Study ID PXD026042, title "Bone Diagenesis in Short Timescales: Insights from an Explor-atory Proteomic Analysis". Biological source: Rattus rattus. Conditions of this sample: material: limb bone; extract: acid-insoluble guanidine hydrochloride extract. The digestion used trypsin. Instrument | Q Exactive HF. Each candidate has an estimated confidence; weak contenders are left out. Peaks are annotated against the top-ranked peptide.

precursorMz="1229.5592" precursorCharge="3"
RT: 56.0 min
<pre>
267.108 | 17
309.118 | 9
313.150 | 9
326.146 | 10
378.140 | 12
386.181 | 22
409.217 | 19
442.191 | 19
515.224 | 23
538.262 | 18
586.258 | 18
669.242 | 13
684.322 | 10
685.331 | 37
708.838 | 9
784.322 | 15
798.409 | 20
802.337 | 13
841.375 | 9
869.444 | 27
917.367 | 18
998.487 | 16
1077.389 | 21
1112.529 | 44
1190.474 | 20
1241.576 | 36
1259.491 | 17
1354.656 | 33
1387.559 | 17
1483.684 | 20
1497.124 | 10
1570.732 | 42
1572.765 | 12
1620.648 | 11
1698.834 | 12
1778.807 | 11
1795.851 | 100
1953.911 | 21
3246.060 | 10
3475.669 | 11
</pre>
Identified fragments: 409.217 (y3+ +YAR); 538.262 (y4+ +E); 685.331 (y5+ +F); 798.409 (y6+ +L); 869.444 (y7+ +A); 998.487 (y8+ +E); 1112.529 (y9+ +N); 1241.576 (y10+ +E); 1354.656 (y11+ +L); 1483.684 (y12+ +E); 1570.732 (y13+ +S); 1795.851 (y15+ +PQ); 1953.911 (y17+ +GT); 386.181 (b3+ +TFH); 515.224 (b4+ +E); 586.258 (b5+ +A); 802.337 (b7+ +SE); 917.367 (b8+ +D); 1077.389 (b9+ +C(cam)); 1190.474 (b10+ +I); 1620.648 (b15+); 841.375 (y14-NH3++); 1778.807 (y15-NH3+); 784.322 (b7-H2O+); 1259.491 (b11-H2O+); 1387.559 (b12-H2O+); 267.108 (int HE); 313.150 (int PQS); 442.191 (int PQSE); 684.322 (int PQSELE)
Rank 1: TFHEASEDC(cam)ISQGGTLGTPQSELENEALFEYAR
How sure: 0.99
Molecular formula: C157H236N42O59S
Mass error: +2.1 ppm
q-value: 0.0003
Order taken from the database: T1-H3, S6-E7, S11-T15, G17-T18, P19-Q20, Y31-R33